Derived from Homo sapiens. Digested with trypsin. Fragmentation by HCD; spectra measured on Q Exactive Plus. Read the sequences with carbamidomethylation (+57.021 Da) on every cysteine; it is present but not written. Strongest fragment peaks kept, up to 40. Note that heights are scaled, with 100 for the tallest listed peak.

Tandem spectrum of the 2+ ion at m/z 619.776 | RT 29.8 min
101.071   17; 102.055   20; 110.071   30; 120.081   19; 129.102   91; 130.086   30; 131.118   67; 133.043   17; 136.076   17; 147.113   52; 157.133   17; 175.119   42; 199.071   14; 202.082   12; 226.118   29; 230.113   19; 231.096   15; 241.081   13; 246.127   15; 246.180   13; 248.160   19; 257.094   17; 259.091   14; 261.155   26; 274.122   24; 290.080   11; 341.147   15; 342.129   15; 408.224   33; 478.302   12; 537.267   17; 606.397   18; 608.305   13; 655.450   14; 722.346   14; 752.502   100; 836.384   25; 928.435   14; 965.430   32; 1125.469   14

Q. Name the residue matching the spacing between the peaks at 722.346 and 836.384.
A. Gap: 114.038 | Match: asparagine (N) | Residue mass: 114.043

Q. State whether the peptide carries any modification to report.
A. No, none to report.

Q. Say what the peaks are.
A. 147.11: y1+, 261.16: y2+, 408.22: y3+, 537.27: y4+, 608.31: y5+, 722.35: y6+, 836.38: y7+, 965.43: y8+, 1125.47: y9+, 274.12: b2+, 129.10: y1-H2O+, 130.09: y1-NH3+, 246.13: a2+, 102.06: Imm-E, 120.08: Imm-F, 133.04: Imm-C(cam)

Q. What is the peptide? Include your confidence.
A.
1. LCENNAEFNK - near certain, 99%